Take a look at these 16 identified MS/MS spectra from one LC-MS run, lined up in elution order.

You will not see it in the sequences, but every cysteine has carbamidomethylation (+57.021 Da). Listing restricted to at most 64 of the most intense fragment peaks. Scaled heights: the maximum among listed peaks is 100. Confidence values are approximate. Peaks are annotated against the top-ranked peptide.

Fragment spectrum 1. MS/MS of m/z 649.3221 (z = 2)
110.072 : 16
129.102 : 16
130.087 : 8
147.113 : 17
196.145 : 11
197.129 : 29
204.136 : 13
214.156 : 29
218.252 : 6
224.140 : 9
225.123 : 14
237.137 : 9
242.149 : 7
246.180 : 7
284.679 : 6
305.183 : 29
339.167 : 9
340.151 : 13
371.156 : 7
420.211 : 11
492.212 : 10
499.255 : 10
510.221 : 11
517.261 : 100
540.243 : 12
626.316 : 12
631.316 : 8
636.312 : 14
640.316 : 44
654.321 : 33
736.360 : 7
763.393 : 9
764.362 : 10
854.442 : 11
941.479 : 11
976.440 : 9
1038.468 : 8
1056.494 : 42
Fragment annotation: 517.261: y5, 640.316: precursor-H2O++, 1056.494: y10, 654.321: y6, 305.183: y3, 214.156: a2, 147.113: y1, 110.072: Imm-H, 129.102: y1-H2O, 636.312: y6-H2O, 225.123: b2-NH3, 204.136: y2, 340.151: b3-NH3, 626.316: b6-H2O, 941.479: y9, 420.211: y4, 854.442: y8, 764.362: b7-NH3, 499.255: y5-H2O, 976.440: b9-NH3, 224.140: b2-H2O, 339.167: b3-H2O, 237.137: internal-VH, 130.087: y1-NH3, 1038.468: y10-H2O, 242.149: b2, 371.156: internal-PDTG, 736.360: y7-NH3
Suggested sequence: QLDSTVHPDTGK
ID confidence: 99%
Other contenders: none close

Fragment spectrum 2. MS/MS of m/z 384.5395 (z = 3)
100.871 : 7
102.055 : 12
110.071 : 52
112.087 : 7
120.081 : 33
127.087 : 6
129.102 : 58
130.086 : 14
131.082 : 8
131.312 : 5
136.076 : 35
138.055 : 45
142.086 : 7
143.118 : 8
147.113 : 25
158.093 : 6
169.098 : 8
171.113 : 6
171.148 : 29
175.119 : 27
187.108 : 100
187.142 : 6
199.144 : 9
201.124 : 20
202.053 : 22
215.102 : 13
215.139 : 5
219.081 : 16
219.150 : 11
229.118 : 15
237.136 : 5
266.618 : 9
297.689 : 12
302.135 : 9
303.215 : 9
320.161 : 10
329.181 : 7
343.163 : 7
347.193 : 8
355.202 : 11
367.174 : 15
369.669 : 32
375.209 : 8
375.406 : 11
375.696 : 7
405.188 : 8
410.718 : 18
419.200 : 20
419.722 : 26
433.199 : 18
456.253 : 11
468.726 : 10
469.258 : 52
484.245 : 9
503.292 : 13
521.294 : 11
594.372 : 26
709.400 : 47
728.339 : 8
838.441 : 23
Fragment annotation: 187.108: a2, 469.258: y7++, 709.400: y5, 136.076: Imm-Y, 175.119: y1, 419.722: y6++, 594.372: y4, 838.441: y6, 410.718: y6-H2O++, 215.102: b2, 297.689: y4++, 102.055: Imm-E, 355.202: y5++, 303.215: y2, 112.087: Imm-R-NH3, 158.093: y1-NH3
Suggested sequence: DVVEDYKKR
ID confidence: 99%
Other contenders: none close

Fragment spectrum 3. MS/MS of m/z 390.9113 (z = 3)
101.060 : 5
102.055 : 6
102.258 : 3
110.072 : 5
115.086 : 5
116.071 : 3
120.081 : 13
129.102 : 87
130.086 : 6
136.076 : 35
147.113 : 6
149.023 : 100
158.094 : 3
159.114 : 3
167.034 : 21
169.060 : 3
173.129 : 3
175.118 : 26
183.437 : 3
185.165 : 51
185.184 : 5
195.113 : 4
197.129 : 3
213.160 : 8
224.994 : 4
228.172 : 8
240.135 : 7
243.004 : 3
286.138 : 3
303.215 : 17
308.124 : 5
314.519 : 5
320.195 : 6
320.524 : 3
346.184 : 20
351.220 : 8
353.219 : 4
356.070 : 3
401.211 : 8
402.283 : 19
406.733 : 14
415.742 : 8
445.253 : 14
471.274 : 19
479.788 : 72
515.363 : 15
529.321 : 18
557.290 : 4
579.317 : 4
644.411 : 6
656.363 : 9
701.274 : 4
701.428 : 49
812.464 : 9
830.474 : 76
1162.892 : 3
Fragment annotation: 830.474: y7, 479.788: y8++, 185.165: a2, 701.428: y6, 175.118: y1, 402.283: y3, 471.274: y8-NH3++, 529.321: y9++, 303.215: y2, 515.363: y4, 406.733: y7-H2O++, 812.464: y7-H2O, 656.363: b6, 228.172: internal-VK, 351.220: y6++, 415.742: y7++, 213.160: b2, 320.195: y8+++, 644.411: y5, 102.055: Imm-E, 353.219: y9+++, 158.094: y1-NH3
Suggested sequence: LVKEGELVKR
ID confidence: 99%
Other contenders: none close

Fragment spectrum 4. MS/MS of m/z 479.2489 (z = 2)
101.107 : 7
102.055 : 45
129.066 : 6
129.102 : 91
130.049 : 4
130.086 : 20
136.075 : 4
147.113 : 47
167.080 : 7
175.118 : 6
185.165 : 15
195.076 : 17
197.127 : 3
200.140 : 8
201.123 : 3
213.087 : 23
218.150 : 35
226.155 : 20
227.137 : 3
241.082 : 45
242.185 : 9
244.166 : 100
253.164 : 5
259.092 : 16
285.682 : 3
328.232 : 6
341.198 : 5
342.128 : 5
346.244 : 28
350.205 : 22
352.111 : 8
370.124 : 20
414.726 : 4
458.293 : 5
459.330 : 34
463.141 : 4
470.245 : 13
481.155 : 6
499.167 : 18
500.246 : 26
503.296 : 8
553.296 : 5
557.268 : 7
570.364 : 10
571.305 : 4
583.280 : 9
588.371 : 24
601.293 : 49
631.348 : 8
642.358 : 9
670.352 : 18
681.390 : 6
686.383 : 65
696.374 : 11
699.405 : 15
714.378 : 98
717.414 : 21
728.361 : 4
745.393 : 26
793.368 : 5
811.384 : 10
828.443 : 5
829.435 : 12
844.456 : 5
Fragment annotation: 129.102: y1-H2O, 147.113: y1, 241.082: b2, 102.055: Imm-E, 218.150: y2, 459.330: y4, 346.244: y3, 588.371: y5, 213.087: a2, 350.205: y6-H2O++, 717.414: y6, 130.086: y1-NH3, 370.124: b3, 499.167: b4, 699.405: y6-H2O, 470.245: precursor-H2O++, 829.435: y7-NH3, 811.384: b7, 570.364: y5-H2O, 200.140: y2-H2O, 352.111: b3-H2O, 101.107: Imm-K, 328.232: y3-H2O, 481.155: b4-H2O, 793.368: b7-H2O, 342.128: a3, 828.443: y7-H2O, 414.726: y7-H2O++, 285.682: y5-H2O++, 201.123: y2-NH3
Suggested sequence: (-17.03)-QEEELKAK
ID confidence: 99%
Other contenders: none close
Likely interfering peptide: LRDDTLPK (2+, m/z 479.27): 244.166: y2, 500.246: b4, 601.293: b5, 714.378: b6, 844.456: y7

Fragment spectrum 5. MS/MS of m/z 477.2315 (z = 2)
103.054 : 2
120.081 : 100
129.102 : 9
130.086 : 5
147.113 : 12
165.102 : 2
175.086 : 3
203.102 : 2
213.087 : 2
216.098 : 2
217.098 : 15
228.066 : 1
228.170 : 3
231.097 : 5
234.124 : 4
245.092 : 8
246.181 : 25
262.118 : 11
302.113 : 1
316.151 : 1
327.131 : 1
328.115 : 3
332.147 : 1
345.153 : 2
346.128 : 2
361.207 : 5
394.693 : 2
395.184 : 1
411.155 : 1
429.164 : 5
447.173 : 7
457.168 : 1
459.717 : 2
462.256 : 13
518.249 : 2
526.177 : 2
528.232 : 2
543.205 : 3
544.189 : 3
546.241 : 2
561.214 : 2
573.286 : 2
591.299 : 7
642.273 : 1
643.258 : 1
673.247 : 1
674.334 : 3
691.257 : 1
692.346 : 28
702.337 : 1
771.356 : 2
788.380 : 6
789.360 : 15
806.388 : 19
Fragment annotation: 120.081: Imm-F, 692.346: y6, 246.181: y2, 806.388: y7, 789.360: y7-NH3, 462.256: y4, 147.113: y1, 262.118: b2, 129.102: y1-H2O, 245.092: b2-NH3, 591.299: y5, 447.173: internal-TETD, 788.380: y7-H2O, 231.097: internal-TE, 130.086: y1-NH3, 361.207: y3, 234.124: a2, 674.334: y6-H2O, 228.170: y2-H2O, 216.098: internal-NT, 394.693: y7-H2O++, 345.153: b3-H2O, 573.286: y5-H2O, 203.102: internal-TE-CO, 213.087: internal-TE-H2O, 691.257: b6-NH3, 316.151: internal-TDV, 395.184: y7-NH3++, 332.147: internal-TET
Suggested sequence: FNTETDVK
ID confidence: 99%
Other contenders: none close

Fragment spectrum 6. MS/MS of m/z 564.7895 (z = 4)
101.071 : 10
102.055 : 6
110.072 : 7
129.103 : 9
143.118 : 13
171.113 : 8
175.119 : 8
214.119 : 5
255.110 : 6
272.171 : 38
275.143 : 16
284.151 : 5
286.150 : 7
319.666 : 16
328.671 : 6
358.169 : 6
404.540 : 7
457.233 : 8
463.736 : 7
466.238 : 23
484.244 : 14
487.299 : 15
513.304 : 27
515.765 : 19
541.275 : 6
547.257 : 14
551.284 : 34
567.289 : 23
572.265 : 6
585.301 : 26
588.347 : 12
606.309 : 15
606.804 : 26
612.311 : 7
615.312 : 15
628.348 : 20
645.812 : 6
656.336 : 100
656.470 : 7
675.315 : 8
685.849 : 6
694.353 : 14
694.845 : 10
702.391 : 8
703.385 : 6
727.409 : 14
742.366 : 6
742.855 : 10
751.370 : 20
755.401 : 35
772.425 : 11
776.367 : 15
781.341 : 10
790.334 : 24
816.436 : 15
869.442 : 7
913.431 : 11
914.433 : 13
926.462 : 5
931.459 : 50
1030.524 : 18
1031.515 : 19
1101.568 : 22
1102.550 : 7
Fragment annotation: 656.336: b6, 931.459: y8, 272.171: y2, 755.401: b7, 551.284: y10++, 585.301: b5, 606.804: y11-NH3++, 466.238: y8++, 567.289: b5-H2O, 1101.568: y10, 751.370: y14++, 515.765: y9++, 1030.524: y9, 319.666: b6-H2O++, 816.436: y7, 615.312: y11++, 487.299: y4, 606.309: y11-H2O++, 727.409: a7, 484.244: b4, 694.353: y13++, 143.118: internal-AV-CO, 914.433: y8-NH3, 588.347: y5, 913.431: y8-H2O, 742.855: y14-NH3++, 101.071: Imm-Q, 171.113: internal-AV, 175.119: y1, 702.391: y6, 457.233: y8-H2O++, 463.736: b9++, 286.150: b2, 869.442: b8, 742.366: y14-H2O++, 358.169: internal-GTQA, 328.671: b6++, 102.055: Imm-E, 685.849: y13-NH3++, 926.462: b9, 214.119: internal-VN, 284.151: b5-H2O++
Suggested sequence: REPTTAVNGTQAVDNNTSKPR
ID confidence: 99%
Other contenders: none close

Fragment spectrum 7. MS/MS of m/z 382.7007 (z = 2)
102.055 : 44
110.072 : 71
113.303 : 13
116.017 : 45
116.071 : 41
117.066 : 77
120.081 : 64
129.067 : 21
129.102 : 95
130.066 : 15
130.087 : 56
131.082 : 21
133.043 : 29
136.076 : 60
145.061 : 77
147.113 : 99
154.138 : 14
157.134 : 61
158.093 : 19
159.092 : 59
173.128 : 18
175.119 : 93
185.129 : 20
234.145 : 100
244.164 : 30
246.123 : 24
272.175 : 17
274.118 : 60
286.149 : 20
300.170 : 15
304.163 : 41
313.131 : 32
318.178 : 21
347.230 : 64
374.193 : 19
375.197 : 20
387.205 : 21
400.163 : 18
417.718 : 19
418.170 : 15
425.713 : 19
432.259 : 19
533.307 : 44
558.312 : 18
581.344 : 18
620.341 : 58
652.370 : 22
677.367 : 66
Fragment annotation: 234.145: y2, 147.113: y1, 129.102: y1-H2O, 145.061: b2, 117.066: a2, 677.367: y6, 347.230: y3, 159.092: Imm-W, 620.341: y5, 130.087: y1-NH3, 533.307: y4, 387.205: internal-SWI, 374.193: precursor-NH3++, 400.163: b4-H2O, 418.170: b4
Suggested sequence: SGSWISK
ID confidence: 99%
Other contenders: none close

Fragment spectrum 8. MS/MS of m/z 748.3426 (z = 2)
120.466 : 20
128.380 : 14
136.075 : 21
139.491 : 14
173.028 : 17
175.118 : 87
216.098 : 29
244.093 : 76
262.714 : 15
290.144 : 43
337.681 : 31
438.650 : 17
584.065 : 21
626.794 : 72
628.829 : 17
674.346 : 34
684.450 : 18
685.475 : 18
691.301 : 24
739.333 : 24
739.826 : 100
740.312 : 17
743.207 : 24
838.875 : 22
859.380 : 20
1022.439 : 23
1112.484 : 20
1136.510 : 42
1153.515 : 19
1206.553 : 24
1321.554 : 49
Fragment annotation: 739.826: precursor-NH3++, 175.118: y1, 244.093: b2, 626.794: y10++, 1321.554: b11, 290.144: y2, 674.346: y5, 216.098: a2, 739.333: precursor-H2O++, 1022.439: y8-NH3, 136.075: Imm-Y, 859.380: y7-NH3, 1153.515: y9
Suggested sequence: NEVNYSDVREDR
ID confidence: 90%
Other contenders: none close

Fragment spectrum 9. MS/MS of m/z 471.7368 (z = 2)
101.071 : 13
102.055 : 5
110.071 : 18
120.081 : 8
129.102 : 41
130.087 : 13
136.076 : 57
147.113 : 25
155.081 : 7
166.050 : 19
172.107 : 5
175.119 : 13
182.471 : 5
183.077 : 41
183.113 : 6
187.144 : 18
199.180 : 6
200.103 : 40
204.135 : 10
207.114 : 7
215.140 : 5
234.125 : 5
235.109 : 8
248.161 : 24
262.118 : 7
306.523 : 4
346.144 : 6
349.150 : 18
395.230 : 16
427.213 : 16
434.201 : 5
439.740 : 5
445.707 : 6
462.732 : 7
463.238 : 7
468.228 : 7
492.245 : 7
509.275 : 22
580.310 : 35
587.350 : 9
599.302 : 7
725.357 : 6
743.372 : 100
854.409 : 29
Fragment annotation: 743.372: y6, 136.076: Imm-Y, 129.102: y1-H2O, 183.077: b2-NH3, 200.103: b2, 580.310: y5, 854.409: y7-NH3, 147.113: y1, 248.161: y2, 509.275: y4, 349.150: internal-YAN, 395.230: y3, 427.213: y7-H2O++, 130.087: y1-NH3, 101.071: Imm-Q, 235.109: internal-YA, 120.081: Imm-F, 492.245: y4-NH3, 207.114: internal-YA-CO, 262.118: internal-NF, 463.238: precursor-H2O++ M+1, 462.732: precursor-H2O++, 725.357: y6-H2O, 346.144: b3-NH3, 234.125: internal-NF-CO, 172.107: a2, 434.201: b4
Suggested sequence: AQYANFTK
ID confidence: 99%
Other contenders: none close

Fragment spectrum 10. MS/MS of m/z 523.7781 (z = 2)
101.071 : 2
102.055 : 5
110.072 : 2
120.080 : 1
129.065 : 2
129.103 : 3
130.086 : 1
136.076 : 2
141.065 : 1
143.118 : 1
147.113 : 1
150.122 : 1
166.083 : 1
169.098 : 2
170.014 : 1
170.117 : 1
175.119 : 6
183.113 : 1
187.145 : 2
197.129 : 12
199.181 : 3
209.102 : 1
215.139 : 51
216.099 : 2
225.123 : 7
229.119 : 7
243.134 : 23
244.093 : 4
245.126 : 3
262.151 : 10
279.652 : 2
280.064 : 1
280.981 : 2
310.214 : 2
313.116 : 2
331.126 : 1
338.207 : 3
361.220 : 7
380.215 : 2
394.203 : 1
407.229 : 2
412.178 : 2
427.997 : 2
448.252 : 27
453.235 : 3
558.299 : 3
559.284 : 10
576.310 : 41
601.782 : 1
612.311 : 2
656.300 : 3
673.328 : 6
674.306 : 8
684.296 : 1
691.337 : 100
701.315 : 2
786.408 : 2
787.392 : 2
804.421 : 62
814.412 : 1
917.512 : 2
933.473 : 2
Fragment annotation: 691.337: y6, 804.421: y7, 215.139: a2, 576.310: y5, 448.252: y4, 243.134: b2, 262.151: y2, 559.284: y5-NH3, 674.306: y6-NH3, 229.119: internal-ID, 225.123: b2-H2O, 361.220: y3, 175.119: y1, 673.328: y6-H2O, 102.055: a1, 244.093: internal-DQ, 245.126: y2-NH3, 558.299: y5-H2O, 338.207: b3-H2O, 453.235: b4-H2O, 101.071: Imm-Q, 787.392: y7-NH3, 279.652: y5-H2O++, 917.512: y8, 786.408: y7-H2O, 313.116: internal-DQS-H2O, 216.099: internal-QS, 331.126: internal-DQS, 394.203: y7-NH3++
Suggested sequence: ELIDQSVSR
ID confidence: 99%
Other contenders: none close

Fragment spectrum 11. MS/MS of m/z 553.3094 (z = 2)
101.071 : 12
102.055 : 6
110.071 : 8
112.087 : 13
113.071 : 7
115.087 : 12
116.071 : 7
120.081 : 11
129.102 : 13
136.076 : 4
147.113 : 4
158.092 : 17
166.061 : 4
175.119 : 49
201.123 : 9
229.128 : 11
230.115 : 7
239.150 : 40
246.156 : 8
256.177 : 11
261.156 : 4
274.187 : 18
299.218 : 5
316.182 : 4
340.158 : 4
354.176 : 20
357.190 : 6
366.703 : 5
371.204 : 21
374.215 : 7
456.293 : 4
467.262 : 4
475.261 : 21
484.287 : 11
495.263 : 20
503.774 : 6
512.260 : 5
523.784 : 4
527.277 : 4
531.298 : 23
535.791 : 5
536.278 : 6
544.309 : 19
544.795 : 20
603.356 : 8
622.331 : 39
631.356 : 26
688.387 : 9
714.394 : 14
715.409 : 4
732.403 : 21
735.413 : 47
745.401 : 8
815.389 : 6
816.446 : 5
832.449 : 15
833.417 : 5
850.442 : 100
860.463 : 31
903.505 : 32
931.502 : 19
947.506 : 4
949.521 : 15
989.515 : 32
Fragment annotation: 850.442: y7, 175.119: y1, 735.413: y6, 239.150: b2-NH3, 622.331: y5, 989.515: y8-NH3, 903.505: a8, 860.463: b7, 631.356: b5, 475.261: y4, 732.403: b6, 371.204: b3, 354.176: b3-NH3, 544.795: precursor-NH3++, 495.263: y8-NH3++, 931.502: b8, 544.309: precursor-H2O++, 158.092: y1-NH3, 714.394: b6-H2O, 112.087: Imm-R-NH3, 101.071: Imm-Q, 256.177: b2, 229.128: y2-NH3, 484.287: b4, 120.081: Imm-F, 246.156: y2, 374.215: y3, 230.115: internal-TQ, 503.774: y8++, 357.190: y3-NH3, 366.703: b6++, 833.417: y7-NH3, 456.293: a4, 467.262: b4-NH3, 316.182: b5++
Suggested sequence: VRDLFTQAR
ID confidence: 99%
Other contenders: none close

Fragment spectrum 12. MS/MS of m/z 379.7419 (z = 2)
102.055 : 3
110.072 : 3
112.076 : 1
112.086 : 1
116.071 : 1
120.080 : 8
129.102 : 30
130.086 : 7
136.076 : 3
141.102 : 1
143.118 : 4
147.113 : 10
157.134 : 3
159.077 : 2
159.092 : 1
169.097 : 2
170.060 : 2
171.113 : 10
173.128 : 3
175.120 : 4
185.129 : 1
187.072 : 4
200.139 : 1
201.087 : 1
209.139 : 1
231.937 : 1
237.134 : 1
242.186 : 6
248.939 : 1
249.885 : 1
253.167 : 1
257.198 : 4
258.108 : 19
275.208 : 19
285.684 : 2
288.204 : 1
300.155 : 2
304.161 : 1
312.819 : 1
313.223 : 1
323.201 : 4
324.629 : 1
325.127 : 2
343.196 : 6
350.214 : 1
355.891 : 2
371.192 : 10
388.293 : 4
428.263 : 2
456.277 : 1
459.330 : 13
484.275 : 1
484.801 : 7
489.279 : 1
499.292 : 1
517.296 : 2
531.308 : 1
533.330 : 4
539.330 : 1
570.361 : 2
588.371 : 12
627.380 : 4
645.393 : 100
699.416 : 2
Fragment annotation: 129.102: y1-H2O, 275.208: y2, 459.330: y4, 588.371: y5, 371.192: b4, 171.113: b2, 147.113: y1, 130.086: y1-NH3, 343.196: a4, 143.118: a2, 388.293: y3, 257.198: y2-H2O, 102.055: Imm-E, 285.684: y5-H2O++, 300.155: b3, 570.361: y5-H2O, 484.275: b5, 313.223: internal-AIK
Suggested sequence: GLEAIKK
ID confidence: 90%
Other contenders: LGEAIKK (5%)

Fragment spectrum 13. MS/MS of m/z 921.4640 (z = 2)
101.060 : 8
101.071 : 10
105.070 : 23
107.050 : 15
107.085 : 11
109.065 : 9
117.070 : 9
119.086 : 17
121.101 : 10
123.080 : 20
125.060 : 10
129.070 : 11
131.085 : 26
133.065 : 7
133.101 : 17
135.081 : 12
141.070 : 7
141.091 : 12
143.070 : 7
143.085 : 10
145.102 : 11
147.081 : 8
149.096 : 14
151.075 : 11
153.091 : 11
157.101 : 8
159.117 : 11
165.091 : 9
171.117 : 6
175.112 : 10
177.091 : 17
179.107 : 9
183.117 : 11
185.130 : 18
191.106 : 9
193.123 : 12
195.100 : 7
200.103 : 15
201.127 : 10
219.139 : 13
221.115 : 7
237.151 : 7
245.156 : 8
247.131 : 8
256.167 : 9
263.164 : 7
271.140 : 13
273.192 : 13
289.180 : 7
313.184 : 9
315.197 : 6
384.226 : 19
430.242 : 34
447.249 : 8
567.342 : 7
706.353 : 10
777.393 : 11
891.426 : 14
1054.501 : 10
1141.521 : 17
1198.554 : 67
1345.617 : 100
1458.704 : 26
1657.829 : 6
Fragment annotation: 1345.617: y12, 1198.554: y11, 430.242: y4, 1458.704: y13, 384.226: b4, 185.130: b2, 1141.521: y10, 891.426: y8, 271.140: internal-AAQ, 777.393: y7, 1054.501: y9, 101.071: Imm-Q, 706.353: y6, 256.167: b3
Suggested sequence: LAAQIFGSYNAFEPASR
ID confidence: 99%
Other contenders: none close

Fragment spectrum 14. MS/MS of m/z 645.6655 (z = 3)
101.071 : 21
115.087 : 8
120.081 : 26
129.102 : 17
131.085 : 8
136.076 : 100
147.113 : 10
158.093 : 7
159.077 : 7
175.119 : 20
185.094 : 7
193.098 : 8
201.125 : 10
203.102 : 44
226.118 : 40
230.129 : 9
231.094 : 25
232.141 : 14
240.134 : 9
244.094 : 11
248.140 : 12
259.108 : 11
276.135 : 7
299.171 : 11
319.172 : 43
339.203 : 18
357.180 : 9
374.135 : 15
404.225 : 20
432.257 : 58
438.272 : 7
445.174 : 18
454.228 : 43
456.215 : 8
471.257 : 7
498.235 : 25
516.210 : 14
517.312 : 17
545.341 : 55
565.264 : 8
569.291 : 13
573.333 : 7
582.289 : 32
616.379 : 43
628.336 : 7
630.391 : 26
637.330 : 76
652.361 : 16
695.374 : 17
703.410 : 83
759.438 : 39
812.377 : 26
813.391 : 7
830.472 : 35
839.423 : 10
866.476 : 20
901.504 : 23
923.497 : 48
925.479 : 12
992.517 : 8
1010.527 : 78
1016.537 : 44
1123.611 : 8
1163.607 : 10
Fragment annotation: 136.076: Imm-Y, 703.410: y7, 1010.527: y10, 432.257: y4, 545.341: y5, 923.497: y9, 203.102: a2, 319.172: y3, 454.228: internal-PQLD, 616.379: y6, 226.118: internal-PQ, 582.289: internal-PQLDQ, 812.377: b7, 101.071: Imm-Q, 866.476: y8, 175.119: y1, 339.203: internal-PQL, 695.374: internal-PQLDQI, 232.141: y2, 569.291: b5, 244.094: internal-DQ, 201.125: internal-IS, 357.180: internal-QLD, 1123.611: y11, 992.517: y10-H2O, 456.215: b4, 158.093: y1-NH3, 159.077: internal-SA
Suggested sequence: TEPQLDQISGYSALLSGR
ID confidence: 99%
Other contenders: none close

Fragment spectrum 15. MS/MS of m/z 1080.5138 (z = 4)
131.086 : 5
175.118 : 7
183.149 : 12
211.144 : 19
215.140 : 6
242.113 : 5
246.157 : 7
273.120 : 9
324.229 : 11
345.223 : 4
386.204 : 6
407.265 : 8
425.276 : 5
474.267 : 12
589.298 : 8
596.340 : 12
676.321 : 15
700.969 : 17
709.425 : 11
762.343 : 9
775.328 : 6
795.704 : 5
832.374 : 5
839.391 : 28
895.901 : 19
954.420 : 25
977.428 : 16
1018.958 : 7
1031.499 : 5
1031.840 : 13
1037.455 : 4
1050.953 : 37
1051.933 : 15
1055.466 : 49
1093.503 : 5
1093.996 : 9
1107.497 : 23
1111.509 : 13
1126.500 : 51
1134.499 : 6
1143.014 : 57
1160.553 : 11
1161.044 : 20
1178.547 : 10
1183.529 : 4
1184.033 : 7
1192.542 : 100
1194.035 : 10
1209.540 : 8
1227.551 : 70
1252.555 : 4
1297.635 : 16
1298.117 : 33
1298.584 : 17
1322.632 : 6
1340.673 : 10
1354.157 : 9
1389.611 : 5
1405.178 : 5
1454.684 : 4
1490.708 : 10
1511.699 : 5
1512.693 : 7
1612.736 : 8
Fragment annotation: 1192.542: b20++, 1227.551: y11, 1143.014: b19++, 1126.500: y10, 1055.466: y9, 1050.953: b17++, 839.391: y7, 954.420: y8, 1107.497: b18++, 211.144: internal-PL, 895.901: b15++, 700.969: b17+++, 977.428: b16++, 1297.635: b22++, 676.321: y6, 1031.840: b27+++ M+1, 474.267: y4, 596.340: internal-PLITGN, 183.149: internal-PL-CO, 324.229: internal-PLI, 762.343: b19+++, 1354.157: b23++, 273.120: internal-TGN, 1209.540: y11-H2O, 1612.736: y15, 589.298: y5, 246.157: y2, 175.118: y1, 1184.033: b20-NH3++, 1512.693: y14 M+1, 1322.632: y12-H2O, 775.328: b13++, 1134.499: b19-NH3++, 215.140: internal-IT, 386.204: internal-ITGN, 1511.699: y14, 1031.499: b27+++, 1389.611: b12, 242.113: b3, 425.276: internal-PLIT, 1183.529: b20-H2O++, 345.223: y3, 1252.555: b11, 1454.684: y13, 1037.455: y9-H2O
Suggested sequence: SGPLYNYADRDHCIQYM(+15.99)IAVPLITGNLTATDYSDEVAR
ID confidence: 99%
Other contenders: none close

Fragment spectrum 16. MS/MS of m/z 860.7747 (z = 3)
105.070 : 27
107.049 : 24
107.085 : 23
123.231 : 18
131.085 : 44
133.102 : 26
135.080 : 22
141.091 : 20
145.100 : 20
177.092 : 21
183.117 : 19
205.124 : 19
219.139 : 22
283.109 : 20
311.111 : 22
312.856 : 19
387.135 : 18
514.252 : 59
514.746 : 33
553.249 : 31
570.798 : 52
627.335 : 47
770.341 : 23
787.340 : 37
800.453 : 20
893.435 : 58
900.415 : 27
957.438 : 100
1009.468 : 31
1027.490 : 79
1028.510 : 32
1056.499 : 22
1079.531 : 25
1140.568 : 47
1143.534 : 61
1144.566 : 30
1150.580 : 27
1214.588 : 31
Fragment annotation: 957.438: y8, 1027.490: b9, 1143.534: y10, 893.435: y8-CH4SO, 1140.568: b10, 787.340: y6, 1214.588: y11, 1009.468: b9-H2O, 1150.580: y11-CH4SO, 900.415: y7, 1079.531: y10-CH4SO, 770.341: b6, 311.111: b2, 1056.499: y9, 283.109: a2
Suggested sequence: M(+15.99)YAQFITVGLLLASVGLSM(+15.99)YENK
ID confidence: 90%
Other contenders: none close

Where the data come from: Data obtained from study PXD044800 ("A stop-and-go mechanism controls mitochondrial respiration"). Source species: Saccharomyces cerevisiae. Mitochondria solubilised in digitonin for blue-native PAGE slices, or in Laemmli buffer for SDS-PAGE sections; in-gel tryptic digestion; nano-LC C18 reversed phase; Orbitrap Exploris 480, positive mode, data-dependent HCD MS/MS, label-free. Sample conditions: material: mitochondria. Digested with trypsin. These spectra were measured on Orbitrap Exploris 480.